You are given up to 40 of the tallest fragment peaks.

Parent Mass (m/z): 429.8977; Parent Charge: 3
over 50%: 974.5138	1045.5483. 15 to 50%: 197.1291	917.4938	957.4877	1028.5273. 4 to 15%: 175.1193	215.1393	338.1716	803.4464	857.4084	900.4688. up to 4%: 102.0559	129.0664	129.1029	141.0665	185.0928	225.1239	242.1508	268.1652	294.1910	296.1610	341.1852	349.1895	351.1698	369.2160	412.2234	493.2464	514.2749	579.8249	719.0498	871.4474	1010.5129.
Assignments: 175.1193 = y1, 294.1910 = y4(2+), 803.4464 = y6, 917.4938 = y7, 974.5138 = y8, 1045.5483 = y9, 349.1895 = y9(3+), 579.8249 = y10(2+), 493.2464 = b9(2+), 900.4688 = y7-17, 957.4877 = y8-17, 1028.5273 = y9-17, 514.2749 = y9-18(2+), 225.1239 = b2-18, 296.1610 = b3-18, 102.0559 = a1, 215.1393 = a2, 129.0664 = internal-AG, 242.1508 = internal-LAG
Possible peptides:
* ELAGNSEQRKR [firm]
Elemental formula: C51H90N20O19
Monoisotopic mass: 1286.6691 Da
Error: +1.7 ppm
Backbone bonds with an ion: 8 of 10
Organism: Homo sapiens

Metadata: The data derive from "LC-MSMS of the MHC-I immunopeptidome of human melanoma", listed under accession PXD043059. Biological source: Homo sapiens. The analysis was done without digesting the sample with a protease. Instrument for these spectra: orbitrap.